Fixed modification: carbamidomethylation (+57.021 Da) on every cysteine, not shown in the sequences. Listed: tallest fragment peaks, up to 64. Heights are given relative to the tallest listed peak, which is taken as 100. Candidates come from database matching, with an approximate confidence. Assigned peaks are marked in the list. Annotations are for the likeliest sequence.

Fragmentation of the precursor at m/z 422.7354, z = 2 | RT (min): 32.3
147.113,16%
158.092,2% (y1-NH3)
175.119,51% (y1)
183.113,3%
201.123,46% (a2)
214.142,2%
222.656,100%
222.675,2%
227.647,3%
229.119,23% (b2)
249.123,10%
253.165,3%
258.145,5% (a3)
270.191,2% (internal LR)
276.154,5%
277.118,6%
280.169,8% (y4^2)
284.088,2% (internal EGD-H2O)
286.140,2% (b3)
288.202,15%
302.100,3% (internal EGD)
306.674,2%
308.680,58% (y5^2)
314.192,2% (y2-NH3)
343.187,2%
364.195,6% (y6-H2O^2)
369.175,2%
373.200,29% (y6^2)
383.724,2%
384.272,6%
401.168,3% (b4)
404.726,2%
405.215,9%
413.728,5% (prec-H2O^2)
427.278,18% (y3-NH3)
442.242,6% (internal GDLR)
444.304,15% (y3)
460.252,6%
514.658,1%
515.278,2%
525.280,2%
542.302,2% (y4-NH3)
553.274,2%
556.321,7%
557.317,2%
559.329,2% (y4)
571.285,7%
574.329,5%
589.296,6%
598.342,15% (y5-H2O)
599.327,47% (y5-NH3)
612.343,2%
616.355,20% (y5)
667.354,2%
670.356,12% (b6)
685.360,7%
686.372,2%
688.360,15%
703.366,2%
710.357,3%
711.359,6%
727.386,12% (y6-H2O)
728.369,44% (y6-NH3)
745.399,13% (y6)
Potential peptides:
* VEGDLRR - 0.99
PTMs: none
Explained intensity: 63%
Backbone bonds with an ion: 5 of 6
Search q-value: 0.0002
Neutral mass: 843.456 Da

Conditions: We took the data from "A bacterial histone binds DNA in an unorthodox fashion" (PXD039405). Experimental condition: organism: Bdellovibrio bacteriovorus; material: cells; extract: whole cell extract; method: Q Exactive, HCD, 120 min gradient. The protein sample was treated with trypsin for digestion. The spectra were recorded with HCD fragmentation.